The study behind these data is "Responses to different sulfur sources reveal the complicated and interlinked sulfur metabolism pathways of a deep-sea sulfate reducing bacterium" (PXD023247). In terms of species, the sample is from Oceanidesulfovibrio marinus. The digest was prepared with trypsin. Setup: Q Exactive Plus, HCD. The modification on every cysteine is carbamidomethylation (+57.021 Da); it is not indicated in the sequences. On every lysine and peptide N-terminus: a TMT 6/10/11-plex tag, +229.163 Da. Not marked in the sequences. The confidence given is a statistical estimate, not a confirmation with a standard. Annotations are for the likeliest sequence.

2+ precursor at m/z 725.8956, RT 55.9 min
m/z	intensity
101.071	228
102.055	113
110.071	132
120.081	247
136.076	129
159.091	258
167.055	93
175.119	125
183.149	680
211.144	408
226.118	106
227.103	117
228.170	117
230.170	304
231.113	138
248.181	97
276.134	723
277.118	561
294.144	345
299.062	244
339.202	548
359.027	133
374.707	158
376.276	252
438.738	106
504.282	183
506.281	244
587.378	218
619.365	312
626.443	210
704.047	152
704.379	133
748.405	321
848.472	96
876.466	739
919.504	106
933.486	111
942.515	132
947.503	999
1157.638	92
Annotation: 101.071 is imm. Q | 102.055 is imm. E | 120.081 is imm. F | 230.170 is intact tag | 276.134 is y2-H2O | 277.118 is y2-NH3 | 294.144 is y2 | 339.202 is int. PIQ | 504.282 is y4 | 506.281 is b2 | 619.365 is b3 | 748.405 is b4 | 848.472 is a5 | 876.466 is b5 | 919.504 is a6 | 947.503 is b6 | 1157.638 is b8
Rank 1: FEIEQAPIQF (near certain)
PTMs: only the fixed ones; Theoretical neutral mass: 1449.7707 Da; Explained intensity: 59%; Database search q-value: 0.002; From protein: AraC family transcriptional regulator (DQK91_18670, A0A6P1ZDI3); Organism: Oceanidesulfovibrio marinus; Peptide ends: one end was not made by the enzyme; Residues the ladder does not order: F1-E2, P7-I8, Q9-F10